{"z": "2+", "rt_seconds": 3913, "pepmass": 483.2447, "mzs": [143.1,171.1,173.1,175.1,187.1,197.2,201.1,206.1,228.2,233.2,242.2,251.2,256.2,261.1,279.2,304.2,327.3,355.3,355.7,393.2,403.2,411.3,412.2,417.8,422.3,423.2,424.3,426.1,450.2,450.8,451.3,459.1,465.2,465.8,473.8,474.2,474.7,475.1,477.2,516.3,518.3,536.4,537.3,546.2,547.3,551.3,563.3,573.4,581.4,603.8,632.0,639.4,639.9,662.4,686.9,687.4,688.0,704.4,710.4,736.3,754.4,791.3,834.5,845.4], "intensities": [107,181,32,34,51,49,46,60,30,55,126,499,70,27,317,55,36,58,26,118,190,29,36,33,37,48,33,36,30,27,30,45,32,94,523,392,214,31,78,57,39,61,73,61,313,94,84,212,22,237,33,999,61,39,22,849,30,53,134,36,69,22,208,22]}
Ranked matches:
- MFNGLVER [99%]
Mods: none | Formula: C42H68N12O12S | Precursor mass error: -5.4 ppm | Backbone bonds with an ion: 7 of 7 | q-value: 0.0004 | From protein: Mitochondrial import inner membrane translocase subunit (AB1Y20_002163, A0AB34J7Q2) | Location: 34-41 | Organism: Prymnesium parvum | Measured neutral mass: 964.475 Da | Order not shown by the fragments: none
Fragment ions:
y1 175.1
y2 304.2
y3 403.2
y4 516.3
y5 573.4
y6 687.4
y7 834.5
y7++ 417.8
b2 279.2
b3 393.2
b4 450.2
b5 563.3
b6 662.4
b7 791.3
b2-H2O 261.1
b5-NH3 546.2
a2 251.2
parent-H2O++ 473.8

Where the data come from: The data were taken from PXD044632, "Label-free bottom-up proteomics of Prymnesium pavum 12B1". The sample was prepared from Prymnesium parvum. Conditions of this sample: strain: 12B1; material: lyophilized cell pellet; extract: tryptic peptides (urea/SDS lysate). The proteins were cleaved with trypsin. Acquisition: CID on Orbitrap Fusion. The fragment scans are low resolution (about ±0.5 m/z).